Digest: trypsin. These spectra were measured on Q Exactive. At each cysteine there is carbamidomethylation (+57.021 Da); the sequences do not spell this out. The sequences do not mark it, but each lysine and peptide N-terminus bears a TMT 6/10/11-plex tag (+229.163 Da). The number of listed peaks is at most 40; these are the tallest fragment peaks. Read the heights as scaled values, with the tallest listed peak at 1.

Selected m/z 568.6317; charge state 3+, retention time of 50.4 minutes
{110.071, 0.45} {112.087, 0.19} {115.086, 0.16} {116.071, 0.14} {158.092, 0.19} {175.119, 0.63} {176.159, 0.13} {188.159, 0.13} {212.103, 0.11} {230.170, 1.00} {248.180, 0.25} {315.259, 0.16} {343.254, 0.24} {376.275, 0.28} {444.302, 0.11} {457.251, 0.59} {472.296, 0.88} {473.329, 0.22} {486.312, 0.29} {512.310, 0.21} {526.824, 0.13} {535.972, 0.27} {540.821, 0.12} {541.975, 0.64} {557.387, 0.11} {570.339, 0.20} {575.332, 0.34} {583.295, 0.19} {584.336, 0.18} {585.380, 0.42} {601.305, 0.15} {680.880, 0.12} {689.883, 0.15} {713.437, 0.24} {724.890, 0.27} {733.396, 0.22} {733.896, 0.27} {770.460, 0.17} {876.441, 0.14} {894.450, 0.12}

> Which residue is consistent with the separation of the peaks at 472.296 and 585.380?
Subtraction gives 113.084, which matches the residue mass of leucine or isoleucine (L/I) (113.084).

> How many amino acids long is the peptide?
It has 13 residues.

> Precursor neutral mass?
1702.873 Da, calculated as (m/z − 1.00728) × 3.

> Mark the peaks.
175.119: y1; 457.251: y4; 343.254: b1; 472.296: b2; 585.380: b3; 713.437: b4; 770.460: b5; 512.310: b7^2; 540.821: b8^2; 158.092: y1-17; 583.295: y6-98; 575.332: b9-98^2; 680.880: b11-98^2; 315.259: a1; 444.302: a2; 557.387: a3; 535.972: parent-98^3; 212.103: internal-PN; 112.087: imm(R-17); 230.170: intact tag

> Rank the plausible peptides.
LELQGPRGS(ph)PNAR (0.99)